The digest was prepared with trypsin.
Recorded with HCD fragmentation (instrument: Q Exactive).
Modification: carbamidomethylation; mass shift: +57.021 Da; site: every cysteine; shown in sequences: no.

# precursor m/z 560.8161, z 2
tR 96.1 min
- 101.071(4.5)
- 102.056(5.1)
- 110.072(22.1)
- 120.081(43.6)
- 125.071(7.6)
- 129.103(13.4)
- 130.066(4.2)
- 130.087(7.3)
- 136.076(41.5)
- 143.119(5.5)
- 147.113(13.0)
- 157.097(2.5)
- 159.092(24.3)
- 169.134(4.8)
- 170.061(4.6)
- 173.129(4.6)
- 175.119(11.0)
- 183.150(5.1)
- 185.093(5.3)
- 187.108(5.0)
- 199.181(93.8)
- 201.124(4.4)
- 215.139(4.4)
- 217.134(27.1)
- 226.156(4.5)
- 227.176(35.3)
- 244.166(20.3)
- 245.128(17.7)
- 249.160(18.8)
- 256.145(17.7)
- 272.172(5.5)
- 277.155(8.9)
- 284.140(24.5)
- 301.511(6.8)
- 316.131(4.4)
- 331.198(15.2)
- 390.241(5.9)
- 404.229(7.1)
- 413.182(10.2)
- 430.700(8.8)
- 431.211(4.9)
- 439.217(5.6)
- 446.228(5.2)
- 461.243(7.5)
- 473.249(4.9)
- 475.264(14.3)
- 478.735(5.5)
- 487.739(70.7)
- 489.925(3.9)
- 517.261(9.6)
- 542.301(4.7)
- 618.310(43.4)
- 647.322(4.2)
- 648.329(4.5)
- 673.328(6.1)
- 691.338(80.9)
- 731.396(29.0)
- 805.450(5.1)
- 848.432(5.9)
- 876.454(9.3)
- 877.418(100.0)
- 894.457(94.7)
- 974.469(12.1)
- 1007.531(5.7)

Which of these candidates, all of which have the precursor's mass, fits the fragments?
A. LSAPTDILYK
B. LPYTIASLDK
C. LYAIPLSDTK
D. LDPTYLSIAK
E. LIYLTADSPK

Best fit: E

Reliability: confident, 99%
Labelled peaks: y8 at 894.457 | a2 at 199.181 | y6 at 618.310 | imm Y at 136.076 | b2 at 227.176 | y7 at 731.396 | y2 at 244.166 | int(IY-CO) at 249.160 | y3 at 331.198 | y1-H2O at 129.103 | y1 at 147.113 | y5 at 517.261 | y8-H2O at 876.454 | int(IY) at 277.155 | y1-NH3 at 130.087 | b3 at 390.241 | y8-NH3^2 at 439.217 | int(SP) at 185.093 | y4 at 446.228 | y2-H2O at 226.156 | int(LT) at 215.139 | int(SP-CO) at 157.097